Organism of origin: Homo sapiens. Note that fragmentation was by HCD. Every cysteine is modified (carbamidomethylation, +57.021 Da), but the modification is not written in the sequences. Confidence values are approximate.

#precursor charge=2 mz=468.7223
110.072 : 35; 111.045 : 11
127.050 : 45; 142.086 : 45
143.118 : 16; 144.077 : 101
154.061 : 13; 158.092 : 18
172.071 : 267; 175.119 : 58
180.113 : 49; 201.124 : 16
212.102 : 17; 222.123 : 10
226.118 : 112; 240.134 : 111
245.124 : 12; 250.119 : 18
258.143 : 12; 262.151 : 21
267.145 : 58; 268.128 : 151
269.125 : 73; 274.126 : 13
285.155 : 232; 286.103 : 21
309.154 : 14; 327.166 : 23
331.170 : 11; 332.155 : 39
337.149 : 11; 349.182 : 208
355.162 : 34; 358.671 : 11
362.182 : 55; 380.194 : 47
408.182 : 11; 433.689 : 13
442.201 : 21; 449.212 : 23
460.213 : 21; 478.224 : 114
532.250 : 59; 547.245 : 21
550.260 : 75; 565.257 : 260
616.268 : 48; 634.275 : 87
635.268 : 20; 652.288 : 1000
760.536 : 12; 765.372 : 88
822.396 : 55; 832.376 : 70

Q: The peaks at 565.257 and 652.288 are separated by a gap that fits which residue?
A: The residue mass of serine (S) is 87.032, which matches the gap of 87.031.

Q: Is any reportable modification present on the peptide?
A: Nope.

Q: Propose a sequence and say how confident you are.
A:
  NGLSSESSR [0.99]

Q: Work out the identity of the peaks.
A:
y6 652.29
b2 172.07
y5 565.26
b3 285.16
y3 349.18
b3-NH3 268.13
y4 478.22
internal GLS-H2O 240.13
a2 144.08
y7 765.37
y6-H2O 634.28
y1 175.12
b3-H2O 267.15
y8 822.40
y3-NH3 332.16
b4-NH3 355.16
y5-H2O 547.25
p-NH3++ 460.21
y2 262.15
y6-NH3 635.27
y1-NH3 158.09
internal LS 201.12
b2-H2O 154.06
y5-H2O++ 274.13
internal GLS 258.14
y2-NH3 245.12
y3-H2O 331.17

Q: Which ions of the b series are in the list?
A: b2 and b3.

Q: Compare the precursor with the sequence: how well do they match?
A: The calculated m/z comes out at 468.7227, for an error of -0.8 ppm.